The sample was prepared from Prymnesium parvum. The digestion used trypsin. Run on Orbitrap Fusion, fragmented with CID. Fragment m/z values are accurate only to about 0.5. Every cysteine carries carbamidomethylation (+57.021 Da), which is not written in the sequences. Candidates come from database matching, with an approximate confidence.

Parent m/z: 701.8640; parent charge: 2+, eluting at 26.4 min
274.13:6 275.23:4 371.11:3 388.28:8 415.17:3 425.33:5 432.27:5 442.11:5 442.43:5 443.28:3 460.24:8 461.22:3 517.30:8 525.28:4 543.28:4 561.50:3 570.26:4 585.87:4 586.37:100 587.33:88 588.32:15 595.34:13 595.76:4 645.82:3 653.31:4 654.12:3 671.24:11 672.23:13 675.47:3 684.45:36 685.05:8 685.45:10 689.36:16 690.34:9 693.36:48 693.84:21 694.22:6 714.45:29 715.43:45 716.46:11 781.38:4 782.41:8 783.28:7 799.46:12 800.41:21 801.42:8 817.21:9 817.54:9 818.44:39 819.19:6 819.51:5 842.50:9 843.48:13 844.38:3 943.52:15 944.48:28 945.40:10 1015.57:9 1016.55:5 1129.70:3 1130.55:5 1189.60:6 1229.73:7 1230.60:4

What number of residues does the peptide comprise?
A total of 13 residues.

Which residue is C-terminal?
R, that is, arginine.

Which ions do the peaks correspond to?
y3 388.28, a5 432.27, b5 460.24, b5+i 461.22, b6-H2O 543.28, y5 586.37, b7 689.36, b7+i 690.34, p-H2O^2 693.36, y6 714.45, b8-H2O 799.46, b8-NH3 800.41, b8-NH3+i 801.42, b8 817.54, y7 842.50, y8 943.52, b10 1015.57, b10+i 1016.55, b11 1129.70

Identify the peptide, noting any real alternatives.
LTSSATQQPTNVR (almost certain)